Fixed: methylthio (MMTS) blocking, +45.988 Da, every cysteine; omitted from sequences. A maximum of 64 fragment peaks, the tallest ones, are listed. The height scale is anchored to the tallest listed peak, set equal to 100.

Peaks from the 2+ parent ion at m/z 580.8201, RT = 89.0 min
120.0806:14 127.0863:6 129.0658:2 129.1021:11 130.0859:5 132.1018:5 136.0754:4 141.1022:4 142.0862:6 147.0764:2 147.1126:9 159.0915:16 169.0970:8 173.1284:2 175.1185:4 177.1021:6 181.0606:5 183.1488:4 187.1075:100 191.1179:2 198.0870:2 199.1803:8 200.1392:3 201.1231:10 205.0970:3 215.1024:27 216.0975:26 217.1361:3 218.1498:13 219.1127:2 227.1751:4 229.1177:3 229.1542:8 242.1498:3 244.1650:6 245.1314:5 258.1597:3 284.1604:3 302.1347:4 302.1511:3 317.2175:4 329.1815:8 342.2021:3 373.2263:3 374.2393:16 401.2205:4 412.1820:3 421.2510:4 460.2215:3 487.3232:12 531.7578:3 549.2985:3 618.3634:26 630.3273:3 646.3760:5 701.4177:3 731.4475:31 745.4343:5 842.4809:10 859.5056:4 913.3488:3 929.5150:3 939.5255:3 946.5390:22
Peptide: DVSQIMLGVAK
Estimated probability: 99%
Competing matches: none in contention
PTMs: none | Molecular formula: C50H89N13O16S | Calculated monoisotopic mass: 1159.6271 Da | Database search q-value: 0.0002 | Organism: Marchantia polymorpha | Precursor neutral mass: 1159.626 Da | Order taken from the database: D1-V2
Fragment assignments:
120.0806 14 unknown
127.0863 6 unknown
129.0658 2 unknown
129.1021 11 y1-18
130.0859 5 y1-17
132.1018 5 unknown
136.0754 4 unknown
141.1022 4 unknown
142.0862 6 unknown
147.0764 2 unknown
147.1126 9 y1
159.0915 16 unknown
169.0970 8 unknown
173.1284 2 unknown
175.1185 4 unknown
177.1021 6 unknown
181.0606 5 unknown
183.1488 4 unknown
187.1075 100 a2
191.1179 2 unknown
198.0870 2 internal-SQ-18
199.1803 8 unknown
200.1392 3 y2-18
201.1231 10 y2-17
205.0970 3 unknown
215.1024 27 b2
216.0975 26 internal-SQ
217.1361 3 internal-IM-28
218.1498 13 y2
219.1127 2 unknown
227.1751 4 unknown
229.1177 3 unknown
229.1542 8 unknown
242.1498 3 internal-QI
244.1650 6 y5^2+
245.1314 5 internal-IM
258.1597 3 unknown
284.1604 3 unknown
302.1347 4 b3
302.1511 3 internal-MLG
317.2175 4 y3
329.1815 8 internal-SQI
342.2021 3 unknown
373.2263 3 unknown
374.2393 16 y4
401.2205 4 internal-MLGV
412.1820 3 b4-18
421.2510 4 unknown
460.2215 3 internal-SQIM
487.3232 12 y5
531.7578 3 unknown
549.2985 3 unknown
618.3634 26 y6
630.3273 3 unknown
646.3760 5 unknown
701.4177 3 unknown
731.4475 31 y7
745.4343 5 unknown
842.4809 10 y8-17
859.5056 4 y8
913.3488 3 unknown
929.5150 3 y9-17
939.5255 3 unknown
946.5390 22 y9

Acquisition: The sample originates from Marchantia polymorpha. Enzyme: trypsin. These are HCD spectra acquired on Orbitrap Exploris 480.